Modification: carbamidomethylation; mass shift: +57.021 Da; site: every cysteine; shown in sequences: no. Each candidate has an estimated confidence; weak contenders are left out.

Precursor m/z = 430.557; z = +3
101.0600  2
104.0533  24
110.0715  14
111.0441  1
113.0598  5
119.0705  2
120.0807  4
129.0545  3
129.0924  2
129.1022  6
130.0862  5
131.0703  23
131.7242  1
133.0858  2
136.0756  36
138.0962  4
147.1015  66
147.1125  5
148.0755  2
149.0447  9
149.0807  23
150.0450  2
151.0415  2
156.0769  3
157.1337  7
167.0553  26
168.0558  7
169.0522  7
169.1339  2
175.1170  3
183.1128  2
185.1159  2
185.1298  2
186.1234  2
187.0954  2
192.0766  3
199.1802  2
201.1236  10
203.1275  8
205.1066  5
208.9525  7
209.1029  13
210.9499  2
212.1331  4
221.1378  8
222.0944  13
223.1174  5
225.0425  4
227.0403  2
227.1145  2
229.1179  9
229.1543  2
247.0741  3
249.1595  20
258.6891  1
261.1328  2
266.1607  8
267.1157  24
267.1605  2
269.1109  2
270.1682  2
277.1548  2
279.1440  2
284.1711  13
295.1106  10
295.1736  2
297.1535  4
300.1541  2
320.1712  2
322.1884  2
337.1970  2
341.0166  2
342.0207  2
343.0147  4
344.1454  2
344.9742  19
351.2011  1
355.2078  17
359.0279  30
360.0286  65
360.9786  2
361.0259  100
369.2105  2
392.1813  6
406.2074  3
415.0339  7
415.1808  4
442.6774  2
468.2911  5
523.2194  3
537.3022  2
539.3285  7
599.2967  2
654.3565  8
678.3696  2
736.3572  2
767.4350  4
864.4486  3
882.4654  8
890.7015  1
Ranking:
- MYIDLDAIAHK (99%)
Molecular formula: C58H92N14O17S
Explained intensity: 26%
Cleavages seen: 9 of 10
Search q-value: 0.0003
Protein match: Uncharacterized protein (CHLRE_17g706600v5, A0A2K3CPA4)
Location: 76-86
Protein's organism: Chlamydomonas reinhardtii
Precursor neutral mass: 1288.649 Da
Peptide ends: one end was not made by the enzyme
What each peak is: 136.0756 = immonium Y; 267.1157 = a(2); 104.0533 = immonium M; 355.2078 = y(3); 110.0715 = immonium H; 284.1711 = y(2); 295.1106 = b(2); 882.4654 = y(8); 266.1607 = y(2)-H2O; 654.3565 = y(6); 539.3285 = y(5); 392.1813 = YID internal; 129.1022 = y(1)-H2O; 147.1125 = y(1); 130.0862 = y(1)-NH3; 468.2911 = y(4); 415.1808 = DLDA internal; 767.4350 = y(7); 523.2194 = b(4); 864.4486 = y(8)-H2O; 322.1884 = IAH internal; 337.1970 = y(3)-H2O; 270.1682 = y(5)++; 344.1454 = DLD internal; 300.1541 = LDA internal

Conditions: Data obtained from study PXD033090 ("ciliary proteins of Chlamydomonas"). The biological source of the sample is Chlamydomonas reinhardtii. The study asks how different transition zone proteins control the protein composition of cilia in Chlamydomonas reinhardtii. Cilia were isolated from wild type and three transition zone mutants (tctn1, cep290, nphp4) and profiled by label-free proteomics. Conditions of this sample: strain: 21gr (CC-1690, mt+); genotype: wild type; material: cilia. Proteolysis: trypsin. Acquisition: HCD on Q Exactive HF.